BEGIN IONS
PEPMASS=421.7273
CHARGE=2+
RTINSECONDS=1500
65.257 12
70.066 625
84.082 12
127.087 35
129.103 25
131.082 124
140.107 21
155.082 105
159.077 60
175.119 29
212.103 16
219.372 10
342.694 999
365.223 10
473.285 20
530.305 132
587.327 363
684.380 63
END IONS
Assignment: SAPGGGGK[Propionyl]R
Confidence in the match: 90%
Formula: C34H59N13O12
Calculated monoisotopic mass: 841.4406 Da
Backbone bonds with an ion: 5 of 8
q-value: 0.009
Protein: LIM and SH3 domain protein 1 (LASP1, Q14847)
Observed mass: 841.440 Da
Stretches of unproven order: S1-A2, G6-K8
Marked peaks:
mz,ion
342.694,y7²⁺
70.066,imm P
587.327,y6
530.305,y5
131.082,a2
155.082,int(PG)
684.380,y7
159.077,b2
127.087,int(PG-CO)
175.119,y1
473.285,y4
212.103,int(PGG)

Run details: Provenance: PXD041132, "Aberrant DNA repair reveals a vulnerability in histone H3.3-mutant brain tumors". This one is from Homo sapiens. Proteolysis: trypsin. Fragmentation by HCD; spectra measured on Q Exactive HF.